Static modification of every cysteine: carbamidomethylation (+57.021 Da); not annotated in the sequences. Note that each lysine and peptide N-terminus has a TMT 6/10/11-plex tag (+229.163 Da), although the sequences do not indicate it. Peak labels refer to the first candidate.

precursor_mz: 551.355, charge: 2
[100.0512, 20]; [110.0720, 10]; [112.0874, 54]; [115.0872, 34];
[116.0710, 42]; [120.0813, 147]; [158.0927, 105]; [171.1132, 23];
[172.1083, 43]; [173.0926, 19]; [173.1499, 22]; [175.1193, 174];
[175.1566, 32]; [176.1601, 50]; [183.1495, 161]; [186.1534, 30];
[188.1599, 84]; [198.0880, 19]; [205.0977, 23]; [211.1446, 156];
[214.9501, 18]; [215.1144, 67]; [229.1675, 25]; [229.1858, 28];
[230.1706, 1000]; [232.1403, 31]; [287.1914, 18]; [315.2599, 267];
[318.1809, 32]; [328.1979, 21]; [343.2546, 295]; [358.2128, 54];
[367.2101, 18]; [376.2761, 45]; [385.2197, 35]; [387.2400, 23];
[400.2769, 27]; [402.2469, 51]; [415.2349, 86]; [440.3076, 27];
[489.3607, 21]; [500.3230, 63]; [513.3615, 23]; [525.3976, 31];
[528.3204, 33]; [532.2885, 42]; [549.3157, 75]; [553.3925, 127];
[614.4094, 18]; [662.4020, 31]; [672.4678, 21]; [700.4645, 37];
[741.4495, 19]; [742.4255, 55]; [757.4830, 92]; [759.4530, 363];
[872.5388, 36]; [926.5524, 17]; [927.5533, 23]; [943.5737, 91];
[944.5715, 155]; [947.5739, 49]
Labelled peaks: 175.1193: y(1); 232.1403: y(2); 402.2469: y(4); 549.3157: y(5); 662.4020: y(6); 759.4530: y(7); 343.2546: b(1); 440.3076: b(2); 553.3925: b(3); 700.4645: b(4); 757.4830: b(5); 158.0927: y(1)-17; 215.1144: y(2)-17; 328.1979: y(3)-17; 385.2197: y(4)-17; 532.2885: y(5)-17; 742.4255: y(7)-17; 315.2599: a(1); 525.3976: a(3); 672.4678: a(4); 171.1132: GL internal; 183.1495: PL-28 internal; 205.0977: FG internal; 211.1446: PL internal; 318.1809: LFG internal; 358.2128: PLF internal; 415.2349: PLFG internal; 528.3204: PLFGL internal; 112.0874: R-17 immonium; 120.0813: F immonium; 230.1706: whole tag
Assignment: LPLFGLGR
Estimated probability: 99%
Could also be: nothing close
Mods: only the fixed ones
Molecular formula: C50[13C]4H89N12[15N]O11
Monoisotopic mass: 1100.6909 Da
Protein's organism: Mus musculus

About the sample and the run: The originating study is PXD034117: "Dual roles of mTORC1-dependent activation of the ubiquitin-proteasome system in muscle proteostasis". Sample organism: Mus musculus. Sample conditions: material: skeletal muscle. Cleavage enzyme: trypsin. These spectra were measured on Q Exactive HF.